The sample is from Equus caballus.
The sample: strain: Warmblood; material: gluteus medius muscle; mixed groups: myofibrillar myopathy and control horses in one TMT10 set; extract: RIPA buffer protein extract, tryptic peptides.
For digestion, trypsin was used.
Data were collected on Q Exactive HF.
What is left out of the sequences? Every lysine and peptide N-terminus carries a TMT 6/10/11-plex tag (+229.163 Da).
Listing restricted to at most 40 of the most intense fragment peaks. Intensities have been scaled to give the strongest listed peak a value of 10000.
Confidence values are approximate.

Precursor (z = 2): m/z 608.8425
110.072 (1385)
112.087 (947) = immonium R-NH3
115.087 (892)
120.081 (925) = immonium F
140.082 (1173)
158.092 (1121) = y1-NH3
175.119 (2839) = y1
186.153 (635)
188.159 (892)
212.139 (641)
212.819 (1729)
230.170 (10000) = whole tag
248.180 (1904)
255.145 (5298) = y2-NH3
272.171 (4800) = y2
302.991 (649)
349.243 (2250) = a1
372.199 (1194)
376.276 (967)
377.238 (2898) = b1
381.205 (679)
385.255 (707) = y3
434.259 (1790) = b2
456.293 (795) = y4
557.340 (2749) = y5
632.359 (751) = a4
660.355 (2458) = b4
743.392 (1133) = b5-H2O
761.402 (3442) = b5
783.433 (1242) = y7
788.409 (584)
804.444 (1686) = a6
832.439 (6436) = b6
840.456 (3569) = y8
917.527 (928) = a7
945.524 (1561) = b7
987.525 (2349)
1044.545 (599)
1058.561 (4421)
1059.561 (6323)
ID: FGPETAIPR, confident, 99%
Molecular formula: C53[13C]4H90N13[15N]O15 | Precursor error: -9.0 ppm | Intensity explained: 69% | Backbone bonds with an ion: 7 of 8 | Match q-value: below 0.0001 | From protein: Coenzyme Q10A (COQ10A, F6UE43) | Organism: Equus caballus | Precursor neutral mass: 1215.670 Da